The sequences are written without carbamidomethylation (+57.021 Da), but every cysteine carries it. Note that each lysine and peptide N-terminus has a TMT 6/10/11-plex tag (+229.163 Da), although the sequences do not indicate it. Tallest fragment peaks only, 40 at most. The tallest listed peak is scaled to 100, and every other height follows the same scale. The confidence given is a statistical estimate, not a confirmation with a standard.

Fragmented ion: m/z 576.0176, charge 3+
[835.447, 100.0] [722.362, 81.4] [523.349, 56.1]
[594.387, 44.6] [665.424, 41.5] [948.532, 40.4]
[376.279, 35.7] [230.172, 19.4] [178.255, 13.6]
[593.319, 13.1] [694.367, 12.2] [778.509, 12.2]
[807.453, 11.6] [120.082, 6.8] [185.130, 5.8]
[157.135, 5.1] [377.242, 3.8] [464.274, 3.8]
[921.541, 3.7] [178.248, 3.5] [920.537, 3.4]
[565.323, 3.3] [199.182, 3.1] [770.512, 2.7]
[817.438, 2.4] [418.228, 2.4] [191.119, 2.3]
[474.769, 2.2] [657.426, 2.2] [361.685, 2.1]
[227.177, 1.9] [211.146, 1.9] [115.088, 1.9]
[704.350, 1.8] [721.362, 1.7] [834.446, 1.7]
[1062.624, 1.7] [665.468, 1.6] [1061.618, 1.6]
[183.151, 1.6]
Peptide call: FSEELILAAFK [99%]
PTMs: only the fixed ones | Calculated mass: 1725.0119 Da | Error: +11.1 ppm | Intensity explained: 93% | Cleavages seen: 10 of 10 | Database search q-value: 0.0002
Explained peaks:
120.082 → immonium F
157.135 → int LA-CO
185.130 → int LA
199.182 → int LI-CO
227.177 → int LI
230.172 → tag ion
376.279 → y1
377.242 → b1
464.274 → b2
523.349 → y2
565.323 → a3
593.319 → b3
594.387 → y3
665.424 → y4
694.367 → a4
704.350 → b4-H2O
722.362 → b4
778.509 → y5
807.453 → a5
817.438 → b5-H2O
835.447 → b5
920.537 → a6
921.541 → a6 13C
948.532 → b6
1061.618 → b7
1062.624 → b7 13C

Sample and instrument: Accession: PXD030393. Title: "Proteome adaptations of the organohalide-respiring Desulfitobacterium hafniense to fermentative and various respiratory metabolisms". The biological material was derived from Desulfitobacterium hafniense DCB-2. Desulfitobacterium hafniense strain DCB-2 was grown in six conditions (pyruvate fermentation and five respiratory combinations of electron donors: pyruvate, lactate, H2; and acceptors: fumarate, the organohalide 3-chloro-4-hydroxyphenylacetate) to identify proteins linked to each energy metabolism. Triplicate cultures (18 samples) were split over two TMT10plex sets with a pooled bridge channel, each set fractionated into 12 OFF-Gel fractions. Sample details: strain: DCB-2; material: cells; extract: OFF-Gel peptide fraction; fraction: 02. Digestion enzyme: trypsin. Run on Orbitrap Fusion Lumos, fragmented with HCD.